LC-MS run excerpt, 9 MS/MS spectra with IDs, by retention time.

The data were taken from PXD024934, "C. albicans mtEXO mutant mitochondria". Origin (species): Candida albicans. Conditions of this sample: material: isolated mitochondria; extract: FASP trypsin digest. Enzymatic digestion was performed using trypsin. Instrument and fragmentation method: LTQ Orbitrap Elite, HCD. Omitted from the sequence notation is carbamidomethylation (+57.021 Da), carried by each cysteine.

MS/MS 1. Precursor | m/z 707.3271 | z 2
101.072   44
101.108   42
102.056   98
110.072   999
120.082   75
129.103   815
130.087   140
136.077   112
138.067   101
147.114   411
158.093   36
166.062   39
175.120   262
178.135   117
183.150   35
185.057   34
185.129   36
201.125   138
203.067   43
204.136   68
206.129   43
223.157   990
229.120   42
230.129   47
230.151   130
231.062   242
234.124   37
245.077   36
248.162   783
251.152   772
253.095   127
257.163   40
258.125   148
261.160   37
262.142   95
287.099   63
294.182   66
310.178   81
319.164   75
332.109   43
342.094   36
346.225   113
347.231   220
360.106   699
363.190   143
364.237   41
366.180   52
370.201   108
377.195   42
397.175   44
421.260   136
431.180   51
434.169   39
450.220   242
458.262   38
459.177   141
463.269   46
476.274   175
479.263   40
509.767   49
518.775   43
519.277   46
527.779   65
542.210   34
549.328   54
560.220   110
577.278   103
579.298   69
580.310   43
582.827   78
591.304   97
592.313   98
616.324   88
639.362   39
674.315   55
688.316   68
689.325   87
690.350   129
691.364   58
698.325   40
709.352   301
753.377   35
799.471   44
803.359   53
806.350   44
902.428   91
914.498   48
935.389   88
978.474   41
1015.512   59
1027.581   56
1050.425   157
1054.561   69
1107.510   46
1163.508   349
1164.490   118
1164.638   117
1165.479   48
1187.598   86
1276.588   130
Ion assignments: 175.120 is y1 +R, 577.278 is y4 +CIE, 806.350 is y6 +ND, 935.389 is y7 +E, 1050.425 is y8 +D, 1163.508 is y9 +I, 1276.588 is y10 +L, 251.152 is b2 +HL, 364.237 is b3 +I, 479.263 is b4 +D, 158.093 is y1-17, 346.225 is b3-18, 223.157 is a2, 698.325 is prec-18(2+), 102.056 is E immonium, 110.072 is H immonium
Match: HLIDENDCIER
Probability: 0.99
Theoretical neutral mass: 1412.6354 Da
Error: +3.0 ppm
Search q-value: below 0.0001
Probably mixed in: HIHLDHISTLTK [z=2] - 147.114 is y1, 248.162 is y2, 549.328 is y5, 616.324 is b5, 799.471 is y7, 914.498 is y8, 1027.581 is y9, 1164.638 is y10

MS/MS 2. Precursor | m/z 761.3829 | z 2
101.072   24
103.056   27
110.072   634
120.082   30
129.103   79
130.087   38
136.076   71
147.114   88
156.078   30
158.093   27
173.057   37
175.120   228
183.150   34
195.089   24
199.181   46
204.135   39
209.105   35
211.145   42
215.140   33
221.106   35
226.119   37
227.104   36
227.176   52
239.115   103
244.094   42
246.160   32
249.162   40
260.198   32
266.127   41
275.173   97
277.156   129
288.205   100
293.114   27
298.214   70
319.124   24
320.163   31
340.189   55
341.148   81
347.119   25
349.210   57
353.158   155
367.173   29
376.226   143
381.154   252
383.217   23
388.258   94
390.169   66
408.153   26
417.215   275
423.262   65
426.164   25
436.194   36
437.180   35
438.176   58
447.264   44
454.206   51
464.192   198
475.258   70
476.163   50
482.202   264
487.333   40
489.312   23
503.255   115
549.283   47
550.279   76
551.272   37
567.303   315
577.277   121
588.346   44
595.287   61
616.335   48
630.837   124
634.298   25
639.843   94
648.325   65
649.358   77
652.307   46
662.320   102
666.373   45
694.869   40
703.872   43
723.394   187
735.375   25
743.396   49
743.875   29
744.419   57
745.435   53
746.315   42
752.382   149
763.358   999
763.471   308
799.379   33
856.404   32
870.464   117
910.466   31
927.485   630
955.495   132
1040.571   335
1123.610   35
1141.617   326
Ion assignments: 175.120 is y1 +R, 246.160 is y2 +A, 383.217 is y3 +H, 567.303 is y5 +PS, 666.373 is y6 +V, 723.394 is y7 +G, 870.464 is y8 +F, 927.485 is y9 +G, 1040.571 is y10 +I, 1141.617 is y11 +T, 639.843 is y12(2+) +H, 703.872 is y14(2+) +GA, 173.057 is b2 +DG, 244.094 is b3 +A, 381.154 is b4 +H, 482.202 is b5 +T, 595.287 is b6 +I, 652.307 is b7 +G, 799.379 is b8 +F, 856.404 is b9 +G, 158.093 is y1-17, 550.279 is y5-17, 910.466 is y9-17, 1123.610 is y11-18, 630.837 is y12-18(2+), 694.869 is y14-18(2+), 464.192 is b5-18, 577.277 is b6-18, 634.298 is b7-18, 353.158 is a4, 454.206 is a5, 752.382 is prec-18(2+), 209.105 is internal AH, 215.140 is internal TI, 221.106 is internal HT-18, 239.115 is internal HT, 266.127 is internal GAH, 367.173 is internal GAHT, 110.072 is H immonium, 120.082 is F immonium
Match: DGAHTIGFGVPSHAR
Probability: 0.99
Theoretical neutral mass: 1520.7484 Da
Error: +1.9 ppm
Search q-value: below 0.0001

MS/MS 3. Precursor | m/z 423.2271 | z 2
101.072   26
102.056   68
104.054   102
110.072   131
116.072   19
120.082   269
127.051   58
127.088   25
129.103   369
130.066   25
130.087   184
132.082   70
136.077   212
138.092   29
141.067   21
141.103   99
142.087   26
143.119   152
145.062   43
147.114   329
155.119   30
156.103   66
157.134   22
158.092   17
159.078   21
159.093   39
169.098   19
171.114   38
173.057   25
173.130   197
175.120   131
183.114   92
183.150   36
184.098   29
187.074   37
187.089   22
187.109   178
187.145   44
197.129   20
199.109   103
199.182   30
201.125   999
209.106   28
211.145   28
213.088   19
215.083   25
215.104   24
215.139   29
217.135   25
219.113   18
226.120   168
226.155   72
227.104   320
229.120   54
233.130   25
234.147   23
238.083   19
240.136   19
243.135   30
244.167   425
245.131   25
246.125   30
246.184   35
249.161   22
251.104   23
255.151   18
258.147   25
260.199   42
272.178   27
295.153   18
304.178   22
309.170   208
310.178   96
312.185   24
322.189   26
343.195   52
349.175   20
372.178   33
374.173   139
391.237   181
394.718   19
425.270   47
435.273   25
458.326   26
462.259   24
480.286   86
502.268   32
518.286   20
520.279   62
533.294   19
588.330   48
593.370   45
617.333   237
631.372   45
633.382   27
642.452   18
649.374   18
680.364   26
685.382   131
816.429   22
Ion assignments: 147.114 is y1 +K, 244.167 is y2 +P, 391.237 is y3 +F, 520.279 is y4 +E, 617.333 is y5 +P, 309.170 is y5(2+), 229.120 is b2 +DL, 129.103 is y1-18, 130.087 is y1-17, 226.155 is y2-18, 502.268 is y4-18, 201.125 is a2, 374.173 is internal PEF, 102.056 is E immonium, 120.082 is F immonium
Match: DLPEFPK
Probability: 0.98
Theoretical neutral mass: 844.4331 Da
Error: +7.8 ppm
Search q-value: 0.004

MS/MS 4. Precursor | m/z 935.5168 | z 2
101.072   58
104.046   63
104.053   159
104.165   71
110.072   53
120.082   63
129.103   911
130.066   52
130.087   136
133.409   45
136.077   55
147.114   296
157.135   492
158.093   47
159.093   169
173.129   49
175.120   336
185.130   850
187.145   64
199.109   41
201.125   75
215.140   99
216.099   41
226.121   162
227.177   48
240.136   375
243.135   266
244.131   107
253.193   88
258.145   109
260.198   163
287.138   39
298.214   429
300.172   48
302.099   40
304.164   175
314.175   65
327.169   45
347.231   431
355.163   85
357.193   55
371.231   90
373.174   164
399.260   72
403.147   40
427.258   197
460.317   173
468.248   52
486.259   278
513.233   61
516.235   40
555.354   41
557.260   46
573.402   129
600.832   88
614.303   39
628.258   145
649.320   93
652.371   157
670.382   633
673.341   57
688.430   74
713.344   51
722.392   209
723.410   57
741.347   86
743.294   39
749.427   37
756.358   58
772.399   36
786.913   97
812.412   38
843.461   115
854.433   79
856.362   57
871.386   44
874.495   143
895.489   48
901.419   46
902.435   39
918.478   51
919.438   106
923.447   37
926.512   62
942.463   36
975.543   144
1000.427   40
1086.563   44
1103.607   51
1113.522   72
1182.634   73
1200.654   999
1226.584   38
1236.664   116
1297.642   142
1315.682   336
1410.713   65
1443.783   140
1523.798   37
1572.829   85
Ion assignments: 147.114 is y1 +K, 260.198 is y2 +L, 347.231 is y3 +S, 460.317 is y4 +I, 573.402 is y5 +I, 688.430 is y6 +D, 874.495 is y8 +GE, 975.543 is y9 +T, 1103.607 is y10 +Q, 1200.654 is y11 +P, 600.832 is y11(2+), 1315.682 is y12 +D, 1443.783 is y13 +K, 722.392 is y13(2+), 1572.829 is y14 +E, 786.913 is y14(2+), 843.461 is y15(2+) +L, 185.130 is b2 +AI, 298.214 is b3 +L, 427.258 is b4 +E, 555.354 is b5 +K, 670.382 is b6 +D, 895.489 is b8 +PQ, 1297.642 is b12, 649.320 is b12(2+), 1410.713 is b13 +I, 1523.798 is b14 +I, 129.103 is y1-18, 130.087 is y1-17, 1086.563 is y10-17, 1182.634 is y11-18, 652.371 is b6-18, 749.427 is b7-18, 157.135 is a2, 399.260 is a4, 926.512 is prec-18(2+), 173.129 is internal IS-28, 201.125 is internal IS, 215.140 is internal LE-28, 226.121 is internal PQ, 227.177 is internal IL, 240.136 is internal EK-18, 243.135 is internal LE, 244.131 is internal KD, 258.145 is internal EK, 287.138 is internal QTG, 302.099 is internal GED, 327.169 is internal PQT, 355.163 is internal EKD-18, 371.231 is internal LEK, 373.174 is internal EKD, 403.147 is internal TGED, 486.259 is internal LEKD, 513.233 is internal PQTGE, 628.258 is internal PQTGED, 101.072 is Q immonium
Match: AILEKDPQTGEDIISLK
Probability: 0.99
Theoretical neutral mass: 1869.0095 Da
Error: +5.1 ppm
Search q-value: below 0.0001

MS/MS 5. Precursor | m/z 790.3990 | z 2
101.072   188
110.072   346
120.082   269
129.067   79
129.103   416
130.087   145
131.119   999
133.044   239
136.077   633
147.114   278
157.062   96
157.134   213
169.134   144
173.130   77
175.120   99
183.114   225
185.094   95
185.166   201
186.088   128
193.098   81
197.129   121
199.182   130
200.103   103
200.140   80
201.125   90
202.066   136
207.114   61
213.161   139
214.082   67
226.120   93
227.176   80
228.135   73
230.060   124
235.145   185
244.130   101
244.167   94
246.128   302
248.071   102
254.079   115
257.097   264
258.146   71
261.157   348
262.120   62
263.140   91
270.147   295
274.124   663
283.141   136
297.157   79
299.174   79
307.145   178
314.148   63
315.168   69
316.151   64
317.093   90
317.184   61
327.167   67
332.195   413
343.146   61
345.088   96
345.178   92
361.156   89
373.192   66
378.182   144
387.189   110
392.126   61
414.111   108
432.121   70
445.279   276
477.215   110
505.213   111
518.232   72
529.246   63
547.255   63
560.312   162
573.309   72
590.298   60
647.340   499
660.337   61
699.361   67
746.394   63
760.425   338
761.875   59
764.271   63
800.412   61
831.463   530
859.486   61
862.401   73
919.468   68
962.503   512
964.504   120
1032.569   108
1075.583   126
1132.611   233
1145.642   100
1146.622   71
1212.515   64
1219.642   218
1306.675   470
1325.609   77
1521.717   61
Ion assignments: 147.114 is y1 +K, 261.157 is y2 +N, 332.195 is y3 +A, 445.279 is y4 +I, 560.312 is y5 +D, 647.340 is y6 +S, 760.425 is y7 +I, 831.463 is y8 +A, 962.503 is y9 +M, 1075.583 is y10 +L, 1132.611 is y11 +G, 1219.642 is y12 +S, 1306.675 is y13 +S, 274.124 is b2 +LC, 361.156 is b3 +S, 505.213 is b5 +SG, 129.103 is y1-18, 130.087 is y1-17, 244.130 is y2-17, 315.168 is y3-17, 343.146 is b3-18, 246.128 is a2, 477.215 is a5, 258.146 is internal SGL, 299.174 is internal IAN, 316.151 is internal ISD, 345.178 is internal SSGL, 373.192 is internal GLMA, 387.189 is internal AISD, 392.126 is internal CSSG, 133.044 is C(cam) immonium
Match: LCSSGLMAISDIANK
Probability: 0.99
Theoretical neutral mass: 1578.7746 Da
Error: +5.6 ppm
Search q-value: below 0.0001

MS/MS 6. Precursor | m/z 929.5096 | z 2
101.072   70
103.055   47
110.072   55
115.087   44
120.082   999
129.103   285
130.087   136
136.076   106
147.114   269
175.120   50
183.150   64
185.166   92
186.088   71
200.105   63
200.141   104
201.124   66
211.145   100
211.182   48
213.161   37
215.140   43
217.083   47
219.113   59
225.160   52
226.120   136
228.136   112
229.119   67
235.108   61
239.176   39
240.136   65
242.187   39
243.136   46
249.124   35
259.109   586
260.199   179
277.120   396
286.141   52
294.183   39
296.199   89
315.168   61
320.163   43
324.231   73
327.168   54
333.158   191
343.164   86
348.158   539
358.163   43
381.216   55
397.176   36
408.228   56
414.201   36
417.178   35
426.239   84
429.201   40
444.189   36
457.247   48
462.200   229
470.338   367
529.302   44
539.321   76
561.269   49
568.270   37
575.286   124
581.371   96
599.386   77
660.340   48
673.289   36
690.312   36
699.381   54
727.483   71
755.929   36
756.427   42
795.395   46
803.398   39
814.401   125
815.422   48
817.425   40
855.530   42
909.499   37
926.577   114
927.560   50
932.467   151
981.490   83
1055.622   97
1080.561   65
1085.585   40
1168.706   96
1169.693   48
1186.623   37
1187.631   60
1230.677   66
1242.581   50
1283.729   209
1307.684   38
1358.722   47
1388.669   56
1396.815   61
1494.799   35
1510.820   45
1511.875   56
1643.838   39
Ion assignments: 147.114 is y1 +K, 260.199 is y2 +L, 470.338 is y4 +PL, 599.386 is y5 +E, 727.483 is y6 +K, 855.530 is y7 +Q, 926.577 is y8 +A, 1055.622 is y9 +E, 1168.706 is y10 +L, 1283.729 is y11 +D, 1396.815 is y12 +I, 755.929 is y13(2+) +N, 277.120 is b2 +(ac)-SF, 348.158 is b3 +A, 462.200 is b4 +N, 575.286 is b5 +I, 690.312 is b6 +D, 803.398 is b7 +L, 1388.669 is b12, 129.103 is y1-18, 130.087 is y1-17, 242.187 is y2-18, 581.371 is y5-18, 259.109 is b2-18, 444.189 is b4-18, 673.289 is b6-17, 249.124 is a2, 320.163 is a3, 183.150 is internal PL-28, 186.088 is internal AN, 200.105 is internal AQ, 200.141 is internal NI-28, 201.124 is internal ID-28, 211.145 is internal PL, 215.140 is internal LE-28, 219.113 is internal FA, 228.136 is internal NI, 229.119 is internal ID, 243.136 is internal LE, 324.231 is internal PLL, 333.158 is internal FAN, 343.164 is internal NID, 358.163 is internal DLE, 414.201 is internal ANID, 429.201 is internal DLEA, 457.247 is internal EAQK, 101.072 is Q immonium, 120.082 is F immonium, 756.427 is y13(2+) M+1
Match: (ac)-SFANIDLEAQKEPLLK
Probability: 0.99
Theoretical neutral mass: 1856.9884 Da
Error: +8.8 ppm
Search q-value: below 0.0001

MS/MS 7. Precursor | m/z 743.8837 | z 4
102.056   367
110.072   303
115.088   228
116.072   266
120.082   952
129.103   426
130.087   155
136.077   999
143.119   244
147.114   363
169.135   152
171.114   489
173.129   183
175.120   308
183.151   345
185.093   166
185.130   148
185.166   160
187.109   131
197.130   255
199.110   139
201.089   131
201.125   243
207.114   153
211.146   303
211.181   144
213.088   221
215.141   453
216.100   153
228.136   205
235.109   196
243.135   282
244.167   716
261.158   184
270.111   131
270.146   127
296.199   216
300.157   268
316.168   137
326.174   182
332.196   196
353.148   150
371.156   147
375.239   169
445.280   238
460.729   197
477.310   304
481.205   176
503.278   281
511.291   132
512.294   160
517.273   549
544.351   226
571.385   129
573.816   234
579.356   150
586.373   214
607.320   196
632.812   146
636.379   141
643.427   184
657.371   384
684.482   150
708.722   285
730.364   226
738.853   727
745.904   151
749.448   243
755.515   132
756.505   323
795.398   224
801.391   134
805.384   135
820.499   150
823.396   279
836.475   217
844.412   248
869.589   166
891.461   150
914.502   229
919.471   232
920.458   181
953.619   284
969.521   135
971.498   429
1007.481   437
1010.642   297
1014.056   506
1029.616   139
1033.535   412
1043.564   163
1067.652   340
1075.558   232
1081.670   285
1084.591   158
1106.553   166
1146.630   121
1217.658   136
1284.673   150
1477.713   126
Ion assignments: 175.120 is y1 +R, 375.239 is y3 +SL, 512.294 is y4 +H, 730.364 is y6 +SM, 844.412 is y7 +N, 1007.481 is y8 +Y, 1106.553 is y9 +V, 632.812 is y11(2+) +GT, 738.853 is y13(2+) +PD, 795.398 is y14(2+) +L, 801.391 is b8, 971.498 is b10 +LG, 1084.591 is b11 +L, 607.320 is b12(2+) +E, 1284.673 is b13 +A, 270.111 is internal PDG, 300.157 is internal GLE, 326.174 is internal LPD, 371.156 is internal PDGT, 102.056 is E immonium, 110.072 is H immonium, 136.077 is Y immonium
Match: YGSLHGSVLGLEAVLPDGTVYNSMHSLR
Probability: 0.99
Theoretical neutral mass: 2971.4862 Da
Error: +6.6 ppm
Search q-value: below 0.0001
Probably mixed in: DKVHDLDPLLAGPTAIITIPK [z=3] - 147.114 is y1, 244.167 is y2, 571.385 is y5, 823.396 is b7, 920.458 is b8, 1033.535 is b9, 1081.670 is y11, 1146.630 is b10, 1217.658 is b11

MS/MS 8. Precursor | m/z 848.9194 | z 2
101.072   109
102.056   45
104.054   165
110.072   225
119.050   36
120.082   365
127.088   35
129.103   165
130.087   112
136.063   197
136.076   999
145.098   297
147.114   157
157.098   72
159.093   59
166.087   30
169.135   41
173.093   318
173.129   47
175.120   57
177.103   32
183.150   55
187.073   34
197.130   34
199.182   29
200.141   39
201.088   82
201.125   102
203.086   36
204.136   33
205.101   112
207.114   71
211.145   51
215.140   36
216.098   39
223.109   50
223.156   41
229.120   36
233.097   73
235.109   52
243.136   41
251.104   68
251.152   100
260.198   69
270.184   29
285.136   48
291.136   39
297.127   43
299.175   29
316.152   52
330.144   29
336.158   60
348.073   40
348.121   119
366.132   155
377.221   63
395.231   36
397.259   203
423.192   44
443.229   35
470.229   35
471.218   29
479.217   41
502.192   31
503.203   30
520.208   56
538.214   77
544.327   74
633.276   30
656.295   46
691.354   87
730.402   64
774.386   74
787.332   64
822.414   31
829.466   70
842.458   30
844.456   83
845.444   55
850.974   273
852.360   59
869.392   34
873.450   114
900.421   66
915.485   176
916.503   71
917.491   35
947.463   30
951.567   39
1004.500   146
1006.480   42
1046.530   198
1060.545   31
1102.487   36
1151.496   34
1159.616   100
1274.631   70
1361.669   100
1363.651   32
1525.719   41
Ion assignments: 147.114 is y1 +K, 260.198 is y2 +I, 397.259 is y3 +H, 544.327 is y4 +F, 730.402 is y5 +W, 844.456 is y6 +N, 915.485 is y7 +A, 1046.530 is y8 +M, 1159.616 is y9 +I, 1274.631 is y10 +D, 1361.669 is y11 +S, 173.093 is b2 +TA, 336.158 is b3 +Y, 423.192 is b4 +S, 538.214 is b5 +D, 129.103 is y1-18, 130.087 is y1-17, 520.208 is b5-18, 145.098 is a2, 201.125 is internal DI-28, 203.086 is internal MA, 207.114 is internal AY-28, 223.109 is internal YS-28, 223.156 is internal HI-28, 229.120 is internal DI, 235.109 is internal AY, 251.104 is internal YS, 251.152 is internal HI, 285.136 is internal FH, 316.152 is internal SDI, 348.121 is internal YSD-18, 366.132 is internal YSD, 471.218 is internal WFH, 479.217 is internal YSDI, 104.054 is M immonium, 110.072 is H immonium, 120.082 is F immonium, 136.076 is Y immonium, 159.093 is W immonium
Match: TAYSDIMANWFHIK
Probability: 0.99
Theoretical neutral mass: 1695.8079 Da
Error: +9.6 ppm
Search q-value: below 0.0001

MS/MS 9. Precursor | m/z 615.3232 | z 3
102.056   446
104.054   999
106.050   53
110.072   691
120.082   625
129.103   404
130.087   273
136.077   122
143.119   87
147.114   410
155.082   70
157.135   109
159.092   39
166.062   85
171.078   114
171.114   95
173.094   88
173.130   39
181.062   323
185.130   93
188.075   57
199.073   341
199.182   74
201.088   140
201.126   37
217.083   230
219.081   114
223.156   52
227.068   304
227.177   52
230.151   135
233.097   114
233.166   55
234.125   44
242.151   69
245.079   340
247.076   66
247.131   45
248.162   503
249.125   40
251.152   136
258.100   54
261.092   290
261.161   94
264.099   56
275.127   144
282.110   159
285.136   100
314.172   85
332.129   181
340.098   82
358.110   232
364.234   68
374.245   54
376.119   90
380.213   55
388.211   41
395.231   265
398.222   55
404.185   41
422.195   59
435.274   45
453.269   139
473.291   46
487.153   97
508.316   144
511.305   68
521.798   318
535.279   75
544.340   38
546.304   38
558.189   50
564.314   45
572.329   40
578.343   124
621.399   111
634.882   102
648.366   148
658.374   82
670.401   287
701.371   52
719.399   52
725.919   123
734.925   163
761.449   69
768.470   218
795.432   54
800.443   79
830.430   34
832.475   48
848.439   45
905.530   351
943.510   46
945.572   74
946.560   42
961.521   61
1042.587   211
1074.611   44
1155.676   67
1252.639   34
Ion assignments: 147.114 is y1 +K, 248.162 is y2 +T, 395.231 is y3 +F, 508.316 is y4 +L, 621.399 is y5 +L, 768.470 is y6 +F, 905.530 is y7 +H, 453.269 is y7(2+), 1042.587 is y8 +H, 521.798 is y8(2+), 1155.676 is y9 +I, 578.343 is y9(2+), 634.882 is y10(2+) +L, 670.401 is y11(2+) +A, 734.925 is y12(2+) +E, 800.443 is y13(2+) +M, 245.079 is b2 +ED, 376.119 is b3 +M, 129.103 is y1-18, 130.087 is y1-17, 230.151 is y2-18, 725.919 is y12-18(2+), 227.068 is b2-18, 358.110 is b3-18, 487.153 is b4-18, 558.189 is b5-18, 102.056 is a1, 217.083 is a2, 157.135 is internal AL-28, 173.094 is internal EA-28, 185.130 is internal AL, 199.182 is internal LI-28, 201.088 is internal EA, 219.081 is internal DM-28, 223.156 is internal IH-28, 227.177 is internal LI, 233.097 is internal ME-28, 233.166 is internal FL-28, 247.076 is internal DM, 247.131 is internal HH-28, 249.125 is internal FT, 251.152 is internal IH, 261.092 is internal ME, 261.161 is internal FL, 275.127 is internal HH, 285.136 is internal HF, 314.172 is internal EAL, 332.129 is internal MEA, 364.234 is internal LIH, 374.245 is internal FLL, 388.211 is internal IHH, 398.222 is internal HFL, 422.195 is internal HHF, 435.274 is internal ALIH, 511.305 is internal HFLL, 535.279 is internal IHHF, 104.054 is M immonium, 110.072 is H immonium, 120.082 is F immonium
Match: EDMEALIHHFLLFTK
Probability: 0.99
Theoretical neutral mass: 1842.9338 Da
Error: +7.5 ppm
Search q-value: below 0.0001